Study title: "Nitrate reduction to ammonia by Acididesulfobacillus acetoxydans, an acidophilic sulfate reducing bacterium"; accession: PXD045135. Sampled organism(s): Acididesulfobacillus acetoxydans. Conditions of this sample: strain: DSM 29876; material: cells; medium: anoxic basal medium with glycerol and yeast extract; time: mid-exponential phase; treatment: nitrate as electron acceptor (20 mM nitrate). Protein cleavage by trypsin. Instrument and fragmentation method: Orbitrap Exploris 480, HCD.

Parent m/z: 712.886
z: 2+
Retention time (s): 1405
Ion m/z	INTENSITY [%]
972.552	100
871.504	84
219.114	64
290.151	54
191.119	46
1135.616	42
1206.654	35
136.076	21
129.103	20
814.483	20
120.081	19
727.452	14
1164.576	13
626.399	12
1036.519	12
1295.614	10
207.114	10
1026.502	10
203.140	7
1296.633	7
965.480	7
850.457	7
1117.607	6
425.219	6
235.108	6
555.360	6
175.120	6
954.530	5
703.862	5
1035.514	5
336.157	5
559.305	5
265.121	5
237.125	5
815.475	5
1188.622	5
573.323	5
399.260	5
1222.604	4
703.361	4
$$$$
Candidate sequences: {"AFAYTGSTARPVLA": "99%"}
PTMs: none; Elemental formula: C65H101N17O19; Matched intensity: 82%; Bond coverage: 10 of 13; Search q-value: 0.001; Organism: Acididesulfobacillus acetoxydans; Observed mass: 1423.757 Da; Stretches of unproven order: A1-F2, P11-V12, L13-A14
Assignments: 972.552 is y10; 871.504 is y9; 219.114 is b2; 290.151 is b3; 191.119 is a2; 1135.616 is y11; 1206.654 is y12; 136.076 is imm. Y; 814.483 is y8; 120.081 is imm. F; 727.452 is y7; 626.399 is y6; 207.114 is internal AY-CO; 1026.502 is b10; 203.140 is y2; 1117.607 is y11-H2O; 235.108 is internal AY; 555.360 is y5; 336.157 is internal AYT; 559.305 is y11-H2O^2; 265.121 is internal YT; 237.125 is internal YT-CO; 399.260 is y4